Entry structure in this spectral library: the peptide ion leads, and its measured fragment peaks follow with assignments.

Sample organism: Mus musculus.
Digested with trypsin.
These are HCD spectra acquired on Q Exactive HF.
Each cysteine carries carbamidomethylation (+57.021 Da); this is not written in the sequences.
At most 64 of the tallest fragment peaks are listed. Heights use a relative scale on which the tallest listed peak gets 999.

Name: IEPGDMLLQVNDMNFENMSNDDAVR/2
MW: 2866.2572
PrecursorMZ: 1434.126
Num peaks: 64
120.081 71 immonium F
175.118 558 y1
215.139 73 a2
243.133 117 b2
245.130 76 int. ML
270.107 999 int. PGD
274.186 85 y2
287.134 106
304.956 118
325.149 128
327.165 104
345.224 574 y3
355.236 66
360.160 66 int. DML
371.238 76
373.151 78
381.138 95
398.199 69
401.147 580 int. PGDM
442.280 78
460.249 410 y4
469.240 110
486.239 296
494.219 102 b5-18
512.179 281
514.230 663 int. PGDML
599.321 327
609.294 67
625.263 281 b6-18
627.318 431 int. PGDMLL
643.275 122 b6
644.343 76
689.319 117 y6
738.339 99 b7-18
755.369 412
756.354 400 b7
776.351 369 y7
854.444 238
855.436 73
869.438 71 b8
907.389 271 y8
997.507 74 b9
1021.427 242 y9
1150.471 271 y10
1214.557 66
1297.540 246 y11
1298.521 79
1411.568 226 y12
1542.611 434 y13
1543.634 83
1657.628 267 y14
1658.667 108
1754.667 113 y15-17
1771.696 701 y15
1870.774 444 y16
1871.750 283
1981.791 272 y17-17
1998.825 373 y17
1999.780 286
2000.843 93
2005.974 202
2111.884 274 y18
2113.902 72
2225.006 82 y19
ID confidence: 0.99

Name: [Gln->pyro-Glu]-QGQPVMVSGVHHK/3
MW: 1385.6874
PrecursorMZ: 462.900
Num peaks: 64
120.080 69
129.065 77
129.102 238 y1-18
130.086 93 y1-17
136.075 610
141.065 79 a2
147.112 128 y1
149.044 56
155.117 40
167.055 154
169.060 297 b2
169.133 469
171.149 88
173.128 71
175.119 124
178.086 55
185.164 56
186.086 251
197.128 288
203.120 203
204.133 48
222.183 44
223.106 118
225.042 41
231.115 64
251.102 70
252.098 50
266.160 62 y2-18
269.124 62 a3
275.124 46
275.170 69
280.092 76 b3-17
284.170 103 y2
297.118 272 b3
328.166 87 int. PVM
332.677 36 y6^2
338.181 44
341.017 75
349.149 63
350.217 99
356.701 42
359.027 999
361.024 46
366.174 36
381.188 51 int. SGVH
421.229 90 y3
429.086 246
433.238 139
434.211 60
448.219 46
526.292 37
544.275 63
561.300 87
577.320 46 y5
664.350 205 y6
674.381 107
712.393 52
726.405 62
748.350 37
761.409 131
763.421 110 y7
791.404 82
894.457 174 y8
993.525 35 y9
ID confidence: 0.99

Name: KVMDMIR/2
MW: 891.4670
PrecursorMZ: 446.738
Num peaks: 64
120.080 130
129.102 999
130.086 133
136.075 75
141.102 92
147.112 305
149.045 48
158.092 61 y1-17
159.113 22
165.102 22
167.055 97
168.055 44
169.097 75
169.133 106
173.128 53
175.118 371 y1
183.149 234
185.165 40
187.107 69
197.127 36
200.175 22 a2
201.122 75
204.135 37
210.160 47 b2-18
211.143 70 b2-17
217.135 24
219.080 22
223.155 60
228.171 40 b2
242.184 22
243.144 41
246.181 22
247.074 76
251.149 54
260.196 170
266.124 62
271.174 82 y2-17
288.202 46 y2
325.160 56
328.207 36
346.143 51 int. VMD
347.227 108
353.154 126
359.026 151
360.027 326
361.025 199
378.111 74 int. MDM
397.257 36
400.192 478
419.241 303 y3
428.287 35
438.243 89
466.238 110
513.275 317
525.313 47
534.268 165 y4
584.349 58
612.344 345
625.329 161
665.308 666 y5
724.393 94
725.422 89
764.375 455 y6
774.361 50
ID confidence: 0.99

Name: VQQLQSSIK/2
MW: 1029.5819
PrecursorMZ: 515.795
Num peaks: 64
120.081 174
126.091 82
127.086 49
129.066 66
129.102 999 y1-18
130.086 251 y1-17
133.085 50
136.075 132
139.086 43
141.102 45
143.081 58
143.117 143
147.112 368 y1
155.081 74
158.092 63
169.096 41
175.118 600
183.147 43
185.127 49
187.107 44
187.144 225
200.102 172
200.138 60 a2
211.107 153 b2-17
215.138 67
222.580 79
222.603 57
228.132 194 b2
229.129 40
230.149 139
239.114 68
242.149 52
242.185 186 y2-18
244.164 39
245.123 42
248.159 174
255.144 72
256.164 48
268.165 51
270.180 167
271.176 54
341.219 41
347.226 60 y3
353.183 43
359.195 39
415.160 38
432.259 46
433.257 40
434.259 189 y4
497.312 59
498.302 77
531.320 56
533.330 82
545.289 44 y5-17
562.321 44 y5
631.388 72
675.400 60 y6
693.399 68
747.452 48
759.451 73
786.434 66 y7-17
800.461 246
803.456 132 y7
887.509 45
ID confidence: 0.99

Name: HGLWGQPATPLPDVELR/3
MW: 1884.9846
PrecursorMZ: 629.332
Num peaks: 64
120.081 519
129.065 95
129.102 245
130.086 59
136.075 289
141.102 165 int. PA-28
147.112 192
159.091 167 immonium W
169.096 327 int. PA
171.112 51 int. GL
173.092 113 int. AT
173.128 50
175.118 298 y1
177.101 100
181.096 55
183.148 345 int. PL-28
185.091 46 int. PD-28
185.164 46
186.087 62 int. GQ
195.087 200 b2
201.122 56
203.102 137
211.143 150 int. PL
213.085 112 int. PD
215.139 47
231.095 52
242.149 108
252.132 143 int. PAT-18
260.195 105
270.143 277 int. PAT
288.201 292 y2
290.159 49 b3-18
304.981 81
308.170 152 b3
312.154 54 int. PDV
340.169 57 b6^2
364.698 172 y6^2
384.221 94
388.690 46 b7^2
492.691 50
494.248 123 b4
500.261 57
516.314 393 y4
540.721 48
541.220 52
551.271 156 b5
562.736 259
568.300 206
584.749 288
589.724 57
598.730 308
611.738 110
620.742 678
631.344 110 y5
634.312 48
651.333 127 a6
679.327 999 b6
728.390 898 y6
841.473 140 y7
847.420 102 b8
930.450 107 b9-18
938.525 909 y8
948.459 109 b9
1039.569 128 y9
ID confidence: 0.99